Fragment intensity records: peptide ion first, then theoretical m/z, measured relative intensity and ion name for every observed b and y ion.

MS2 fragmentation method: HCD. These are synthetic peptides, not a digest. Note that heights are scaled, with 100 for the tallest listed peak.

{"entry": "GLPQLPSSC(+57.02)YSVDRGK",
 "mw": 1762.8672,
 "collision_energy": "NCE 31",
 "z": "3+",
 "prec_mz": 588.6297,
 "mz": [147.113, 171.113, 180.621, 204.134, 331.185, 360.235, 396.224, 412.717, 475.262, 492.732, 509.308, 536.248, 574.331, 579.764, 628.290, 661.363, 684.832, 748.862, 797.388, 809.388, 824.426, 984.457, 1071.489, 1158.521, 1255.574, 1368.658],
 "i": [3, 8, 4, 1, 6, 8, 2, 6, 12, 5, 3, 5, 15, 6, 100, 38, 59, 10, 33, 1, 20, 6, 4, 6, 21, 3],
 "ann": ["y1", "b2", "y3(2+)", "y2", "y6(2+)", "y3", "b4", "y7(2+)", "y4", "y8(2+)", "b5", "y9(2+)", "y5", "y10(2+)", "y11(2+)", "y6", "y12(2+)", "y13(2+)", "y14(2+)", "b15(2+)", "y7", "y8", "y9", "y10", "y11", "y12"]}

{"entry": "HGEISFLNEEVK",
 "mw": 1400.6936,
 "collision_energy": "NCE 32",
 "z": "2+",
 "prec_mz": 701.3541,
 "mz": [147.113, 195.088, 246.181, 324.130, 375.224, 392.703, 437.214, 504.266, 514.246, 524.246, 578.767, 618.309, 671.315, 731.393, 784.399, 878.462, 898.442, 965.494, 1027.484, 1078.578, 1156.527, 1207.620, 1255.595, 1264.642],
 "i": [81, 100, 67, 78, 18, 13, 45, 20, 17, 22, 4, 36, 54, 24, 68, 24, 39, 59, 39, 41, 82, 35, 19, 88],
 "ann": ["y1", "b2", "y2", "b3", "y3", "b7(2+)", "b4", "y4", "b9(2+)", "b5", "b10(2+)", "y5", "b6", "y6", "b7", "y7", "b8", "y8", "b9", "y9", "b10", "y10", "b11", "y11"]}

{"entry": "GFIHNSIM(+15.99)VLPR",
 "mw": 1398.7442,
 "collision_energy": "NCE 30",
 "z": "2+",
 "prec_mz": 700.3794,
 "mz": [205.097, 272.172, 318.181, 385.256, 455.240, 484.324, 541.792, 569.283, 598.334, 631.360, 656.315, 671.869, 744.444, 831.476, 945.519, 1015.503, 1082.578, 1128.587],
 "i": [15, 31, 3, 15, 28, 6, 100, 14, 29, 9, 11, 2, 11, 34, 72, 9, 38, 8],
 "ann": ["b2", "y2", "b3", "y3", "b4", "y4", "y9(2+)", "b5", "y10(2+)", "y5", "b6", "y11(2+)", "y6", "y7", "y8", "b9", "y9", "b10"]}

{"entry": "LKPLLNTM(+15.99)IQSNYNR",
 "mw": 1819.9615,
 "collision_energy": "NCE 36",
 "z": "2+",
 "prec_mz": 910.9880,
 "mz": [175.119, 242.186, 339.239, 452.323, 566.268, 653.300, 781.359, 894.443, 1041.478, 1142.526, 1256.569, 1369.653],
 "i": [45, 30, 33, 19, 35, 86, 100, 96, 31, 27, 35, 46],
 "ann": ["y1", "b2", "b3", "b4", "y4", "y5", "y6", "y7", "y8", "y9", "y10", "y11"]}

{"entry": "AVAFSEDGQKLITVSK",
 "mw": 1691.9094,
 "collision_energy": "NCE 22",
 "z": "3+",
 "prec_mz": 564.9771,
 "mz": [147.113, 171.113, 234.145, 242.150, 389.218, 434.261, 487.306, 517.251, 544.819, 547.345, 609.340, 652.856, 726.391, 761.909, 811.443],
 "i": [1, 15, 1, 5, 1, 1, 1, 1, 1, 1, 2, 14, 23, 100, 1],
 "ann": ["y1", "b2", "y2", "b3", "b4", "y4", "y9(2+)", "b10(2+)", "y10(2+)", "y5", "y11(2+)", "y12(2+)", "y13(2+)", "y14(2+)", "y15(2+)"]}

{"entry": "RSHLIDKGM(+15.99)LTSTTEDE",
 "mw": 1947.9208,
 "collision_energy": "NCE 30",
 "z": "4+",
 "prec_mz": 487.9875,
 "mz": [148.060, 247.645, 263.087, 304.187, 381.199, 423.564, 452.575, 494.283, 527.777, 584.319, 607.367, 634.843, 678.359, 722.394, 728.882, 779.406],
 "i": [100, 7, 67, 6, 17, 18, 8, 22, 7, 10, 19, 20, 21, 14, 15, 12],
 "ann": ["y1", "b4(2+)", "y2", "b5(2+)", "b3", "b11(3+)", "b12(3+)", "b4", "b9(2+)", "b10(2+)", "b5", "b11(2+)", "b12(2+)", "b6", "b13(2+)", "b14(2+)"]}

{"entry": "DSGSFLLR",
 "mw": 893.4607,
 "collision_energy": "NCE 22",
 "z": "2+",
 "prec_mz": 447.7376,
 "mz": [175.119, 203.066, 260.088, 274.681, 288.203, 318.197, 346.708, 347.120, 390.224, 401.287, 494.188, 548.355, 607.272, 635.388, 692.409, 720.356, 779.441],
 "i": [11, 45, 6, 3, 17, 3, 2, 11, 7, 29, 2, 49, 2, 28, 100, 1, 2],
 "ann": ["y1", "b2", "b3", "y4(2+)", "y2", "y5(2+)", "y6(2+)", "b4", "y7(2+)", "y3", "b5", "y4", "b6", "y5", "y6", "b7", "y7"]}

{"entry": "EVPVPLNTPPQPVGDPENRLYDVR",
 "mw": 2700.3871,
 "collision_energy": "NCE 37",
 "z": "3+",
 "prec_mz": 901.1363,
 "mz": [175.119, 229.118, 274.187, 326.171, 389.214, 468.257, 581.304, 765.389, 829.418, 877.945, 926.471, 976.995, 1034.016, 1139.085, 1161.601],
 "i": [17, 13, 100, 8, 3, 4, 21, 6, 2, 10, 21, 4, 5, 8, 22],
 "ann": ["y1", "b2", "y2", "b3", "y3", "y7(2+)", "y9(2+)", "y13(2+)", "y14(2+)", "y15(2+)", "y16(2+)", "y17(2+)", "y18(2+)", "y20(2+)", "y9"]}

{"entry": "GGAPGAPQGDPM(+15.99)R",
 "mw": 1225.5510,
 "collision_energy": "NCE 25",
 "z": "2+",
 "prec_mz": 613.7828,
 "mz": [115.050, 175.119, 186.087, 283.140, 322.154, 340.162, 408.687, 411.199, 419.207, 444.206, 508.251, 521.243, 534.234, 556.761, 585.272, 591.255, 636.310, 693.331, 719.314, 808.358, 816.367, 887.404, 944.425, 1041.478, 1052.447],
 "i": [1, 1, 2, 2, 1, 2, 6, 23, 8, 1, 1, 100, 1, 6, 1, 2, 1, 1, 1, 2, 30, 1, 3, 3, 1],
 "ann": ["b2", "y1", "b3", "b4", "y2", "b5", "y7(2+)", "b6", "y3", "y8(2+)", "b7", "y10(2+)", "y4", "y11(2+)", "y12(2+)", "y5", "b8", "b9", "y6", "b10", "y7", "y8", "y9", "y10", "b12"]}

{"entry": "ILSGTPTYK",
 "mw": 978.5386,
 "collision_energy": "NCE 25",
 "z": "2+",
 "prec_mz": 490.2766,
 "mz": [147.113, 227.175, 305.166, 310.176, 314.207, 371.229, 377.193, 411.224, 433.735, 508.277, 609.324, 666.346, 670.377, 753.378, 833.440, 866.462],
 "i": [1, 28, 1, 1, 2, 1, 1, 1, 2, 6, 1, 6, 1, 100, 1, 14],
 "ann": ["y1", "b2", "y5(2+)", "y2", "b3", "b4", "y7(2+)", "y3", "y8(2+)", "y4", "y5", "y6", "b7", "y7", "b8", "y8"]}

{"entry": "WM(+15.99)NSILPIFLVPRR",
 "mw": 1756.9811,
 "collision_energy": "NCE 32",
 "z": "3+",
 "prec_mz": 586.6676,
 "mz": [175.119, 320.716, 334.122, 394.250, 428.273, 499.319, 527.341, 535.197, 555.861, 612.403, 640.425, 655.919, 712.940, 786.458, 792.442, 900.578, 971.502, 997.631, 1110.715],
 "i": [12, 2, 13, 2, 11, 49, 3, 1, 35, 25, 4, 33, 100, 33, 2, 2, 1, 17, 3],
 "ann": ["y1", "y5(2+)", "b2", "y6(2+)", "y3", "y8(2+)", "y4", "b4", "y9(2+)", "y10(2+)", "y5", "y11(2+)", "y12(2+)", "y13(2+)", "b13(2+)", "y7", "b8", "y8", "y9"]}

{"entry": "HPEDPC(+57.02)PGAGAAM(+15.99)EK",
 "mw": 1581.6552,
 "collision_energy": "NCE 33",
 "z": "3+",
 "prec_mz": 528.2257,
 "mz": [147.113, 235.119, 283.136, 288.624, 368.640, 423.191, 424.203, 445.677, 479.188, 494.228, 565.265, 576.241, 622.286, 693.324, 736.272, 750.345, 847.398, 890.346],
 "i": [8, 21, 9, 9, 8, 7, 100, 15, 79, 16, 18, 29, 71, 26, 69, 44, 68, 11],
 "ann": ["y1", "b2", "y5(2+)", "b5(2+)", "b6(2+)", "y3", "y9(2+)", "b8(2+)", "b4", "y4", "y5", "b5", "y6", "y7", "b6", "y8", "y9", "b8"]}

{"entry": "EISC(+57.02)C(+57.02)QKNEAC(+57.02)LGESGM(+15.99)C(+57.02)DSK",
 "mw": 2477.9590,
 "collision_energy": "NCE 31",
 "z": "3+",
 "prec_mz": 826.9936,
 "mz": [147.113, 234.145, 243.134, 349.172, 490.197, 509.202, 575.237, 610.755, 630.239, 656.238, 713.259, 778.286, 800.291, 929.334, 986.355, 995.392, 1020.424, 1099.439, 1118.923, 1149.466, 1220.503, 1259.470, 1330.507],
 "i": [7, 14, 20, 7, 6, 18, 10, 5, 6, 7, 26, 7, 52, 18, 100, 7, 10, 26, 19, 7, 15, 15, 5],
 "ann": ["y1", "y2", "b2", "y3", "b4", "y4", "b9(2+)", "b10(2+)", "y11(2+)", "y5", "y6", "b6", "y7", "y8", "y9", "y17(2+)", "b8", "y10", "y19(2+)", "b9", "b10", "y11", "y12"]}

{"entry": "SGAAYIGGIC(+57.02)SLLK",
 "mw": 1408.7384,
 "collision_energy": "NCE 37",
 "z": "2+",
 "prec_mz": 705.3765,
 "mz": [145.061, 147.113, 216.098, 260.197, 287.135, 373.281, 450.198, 460.313, 563.282, 620.344, 733.428, 790.449, 847.471, 960.555, 1123.618, 1194.655],
 "i": [30, 8, 100, 11, 43, 7, 16, 14, 2, 20, 4, 11, 66, 28, 11, 2],
 "ann": ["b2", "y1", "b3", "y2", "b4", "y3", "b5", "y4", "b6", "y5", "y6", "y7", "y8", "y9", "y10", "y11"]}